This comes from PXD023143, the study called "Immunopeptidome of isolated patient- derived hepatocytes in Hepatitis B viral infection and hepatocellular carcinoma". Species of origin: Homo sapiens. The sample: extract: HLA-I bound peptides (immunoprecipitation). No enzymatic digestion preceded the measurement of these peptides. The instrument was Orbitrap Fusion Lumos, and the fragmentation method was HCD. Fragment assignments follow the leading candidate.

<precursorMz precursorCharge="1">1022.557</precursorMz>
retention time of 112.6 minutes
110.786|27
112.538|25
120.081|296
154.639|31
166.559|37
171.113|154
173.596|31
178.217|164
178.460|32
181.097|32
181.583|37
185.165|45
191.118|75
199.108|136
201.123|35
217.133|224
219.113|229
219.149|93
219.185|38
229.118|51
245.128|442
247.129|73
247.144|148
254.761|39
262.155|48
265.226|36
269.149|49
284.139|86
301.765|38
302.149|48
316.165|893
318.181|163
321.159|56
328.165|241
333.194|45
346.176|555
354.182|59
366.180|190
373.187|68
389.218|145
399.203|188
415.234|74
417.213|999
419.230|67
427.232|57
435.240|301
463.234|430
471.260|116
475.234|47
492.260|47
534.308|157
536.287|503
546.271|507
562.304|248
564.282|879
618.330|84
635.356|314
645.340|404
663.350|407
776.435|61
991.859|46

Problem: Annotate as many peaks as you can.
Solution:
247.129: y2 +DL
199.108: b2 +TP
346.176: b3 +F
417.213: b4 +A
564.282: b5 +F
663.350: b6 +V
776.435: b7 +I
229.118: y2-18
399.203: b4-18
546.271: b5-18
645.340: b6-18
171.113: a2
318.181: a3
389.218: a4
536.287: a5
635.356: a6
191.118: FA-28 internal
217.133: PF-28 internal
219.113: FA internal
219.149: FV-28 internal
245.128: PF internal
247.144: FV internal
316.165: PFA internal
366.180: FAF internal
463.234: PFAF internal
562.304: PFAFV internal
120.081: imm. F

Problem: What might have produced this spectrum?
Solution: TPFAFVIDL
Estimated probability: 99%

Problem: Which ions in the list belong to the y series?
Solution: y2.

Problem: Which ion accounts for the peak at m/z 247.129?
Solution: The annotation at m/z 247.129 is y2, which stands for the last 2 residues (DL), charge 1+.

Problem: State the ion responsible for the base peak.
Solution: Assignment for m/z 417.213: b4, i.e. the first 4 residues (TPFA), charge 1+.